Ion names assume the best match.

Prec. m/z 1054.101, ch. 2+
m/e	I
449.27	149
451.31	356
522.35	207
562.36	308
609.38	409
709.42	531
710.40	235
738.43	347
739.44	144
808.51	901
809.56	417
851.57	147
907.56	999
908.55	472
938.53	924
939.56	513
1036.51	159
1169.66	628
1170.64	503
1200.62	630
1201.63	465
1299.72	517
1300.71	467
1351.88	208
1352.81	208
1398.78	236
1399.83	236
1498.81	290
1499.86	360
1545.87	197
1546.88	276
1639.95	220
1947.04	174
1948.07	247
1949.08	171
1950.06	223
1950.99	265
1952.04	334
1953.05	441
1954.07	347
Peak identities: 907.56 -> b6 | 938.53 -> y6 | 808.51 -> b5 | 1200.62 -> y8 | 1169.66 -> b8 | 709.42 -> b4 | 1299.72 -> y9 | 939.56 -> y6 13C | 1170.64 -> b8 13C | 908.55 -> b6 13C | 1300.71 -> y9 13C | 1201.63 -> y8 13C | 809.56 -> b5 13C | 609.38 -> y3 | 451.31 -> y1 | 738.43 -> y4 | 562.36 -> b3 | 1498.81 -> b11 | 1399.83 -> y10 13C | 1398.78 -> y10 | 710.40 -> b4 13C | 1351.88 -> b10-18 | 522.35 -> y2 | 1545.87 -> y11 | 1036.51 -> y7-17 or b7-18 | 449.27 -> b2 | 851.57 -> y5 | 739.44 -> y4 13C
Likeliest peptide: [TMTpro]-GSIFVVFDSIESAK[TMTpro] - 0.99
Modifications: a TMTpro tag on the N-terminus and a TMTpro tag on K14; Calculated mass: 2106.1858 Da; Explained intensity: 78%; Bond coverage: 11 of 13; Species: Homo sapiens

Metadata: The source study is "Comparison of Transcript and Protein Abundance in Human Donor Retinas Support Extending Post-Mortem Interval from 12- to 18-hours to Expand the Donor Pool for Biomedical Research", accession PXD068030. Species sampled: Homo sapiens. Sample conditions: material: retina (macular punch inferior to fovea); mixed in multiplex: post-mortem interval 12 h and 18 h, 7 donors; fraction: high pH fraction 32% acetonitrile. The enzyme used for digestion was trypsin. Fragmentation: CID; instrument: Orbitrap Eclipse. Expect fragment mass errors of up to 0.5 m/z.